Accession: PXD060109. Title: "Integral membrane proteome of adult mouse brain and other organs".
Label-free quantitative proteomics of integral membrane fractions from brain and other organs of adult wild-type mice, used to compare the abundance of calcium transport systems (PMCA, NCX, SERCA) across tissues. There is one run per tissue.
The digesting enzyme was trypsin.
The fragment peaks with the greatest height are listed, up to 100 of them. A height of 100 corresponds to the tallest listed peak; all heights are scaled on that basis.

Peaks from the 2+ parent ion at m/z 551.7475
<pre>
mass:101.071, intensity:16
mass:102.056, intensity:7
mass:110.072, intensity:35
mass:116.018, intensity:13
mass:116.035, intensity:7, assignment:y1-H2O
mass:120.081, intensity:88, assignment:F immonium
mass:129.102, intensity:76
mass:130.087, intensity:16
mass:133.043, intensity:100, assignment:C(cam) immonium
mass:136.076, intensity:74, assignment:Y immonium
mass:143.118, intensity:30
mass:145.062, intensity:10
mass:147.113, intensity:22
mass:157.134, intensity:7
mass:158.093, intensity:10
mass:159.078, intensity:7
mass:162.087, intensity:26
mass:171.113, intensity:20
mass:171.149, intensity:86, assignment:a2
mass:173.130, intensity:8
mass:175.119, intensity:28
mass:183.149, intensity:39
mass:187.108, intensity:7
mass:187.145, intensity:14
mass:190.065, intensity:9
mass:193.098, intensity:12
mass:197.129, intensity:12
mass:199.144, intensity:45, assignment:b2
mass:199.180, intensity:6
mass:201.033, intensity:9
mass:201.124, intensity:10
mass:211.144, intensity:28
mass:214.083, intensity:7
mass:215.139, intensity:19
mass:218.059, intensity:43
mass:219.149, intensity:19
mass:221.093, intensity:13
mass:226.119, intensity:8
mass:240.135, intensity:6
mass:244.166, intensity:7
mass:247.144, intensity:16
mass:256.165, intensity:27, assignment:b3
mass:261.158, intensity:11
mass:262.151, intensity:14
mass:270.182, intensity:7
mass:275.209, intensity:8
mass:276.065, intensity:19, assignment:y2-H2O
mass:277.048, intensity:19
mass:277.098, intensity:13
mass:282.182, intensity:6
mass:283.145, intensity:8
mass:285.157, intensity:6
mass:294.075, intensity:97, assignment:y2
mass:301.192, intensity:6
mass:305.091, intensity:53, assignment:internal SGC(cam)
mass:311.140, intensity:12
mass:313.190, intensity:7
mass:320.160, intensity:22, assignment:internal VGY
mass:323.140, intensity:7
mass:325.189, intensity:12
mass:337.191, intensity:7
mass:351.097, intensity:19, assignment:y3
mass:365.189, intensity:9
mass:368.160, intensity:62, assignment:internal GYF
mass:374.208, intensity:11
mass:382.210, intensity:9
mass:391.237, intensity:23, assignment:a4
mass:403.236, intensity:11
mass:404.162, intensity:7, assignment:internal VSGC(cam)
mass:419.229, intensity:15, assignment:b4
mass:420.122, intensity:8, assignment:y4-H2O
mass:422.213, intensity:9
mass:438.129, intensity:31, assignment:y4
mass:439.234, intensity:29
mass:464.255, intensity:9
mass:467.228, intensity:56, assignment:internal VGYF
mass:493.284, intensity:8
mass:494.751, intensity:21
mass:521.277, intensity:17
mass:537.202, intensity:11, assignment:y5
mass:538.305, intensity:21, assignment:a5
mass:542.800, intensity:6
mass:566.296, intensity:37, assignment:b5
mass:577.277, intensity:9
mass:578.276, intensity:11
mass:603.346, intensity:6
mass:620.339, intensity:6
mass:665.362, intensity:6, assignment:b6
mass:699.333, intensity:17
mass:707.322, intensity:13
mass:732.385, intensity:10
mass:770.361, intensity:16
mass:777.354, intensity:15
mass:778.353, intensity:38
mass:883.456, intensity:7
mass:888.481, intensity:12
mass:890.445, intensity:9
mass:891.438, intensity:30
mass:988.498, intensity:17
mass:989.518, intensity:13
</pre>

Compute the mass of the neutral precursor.
The calculation (m/z − 1.00728) × 2 returns 1101.480 Da.

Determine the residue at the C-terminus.
That is aspartate (D).

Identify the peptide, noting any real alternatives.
{"VVGYFVSGC(cam)D": 0.99}

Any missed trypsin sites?
No missed cleavages.

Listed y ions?
y2, y3, y4 and y5.

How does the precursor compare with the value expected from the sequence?
The calculated m/z equals 551.7473; accordingly, the error equals +0.3 ppm.

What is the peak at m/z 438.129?
m/z 438.129: y4, the last 4 residues (SGCD), charge 1+.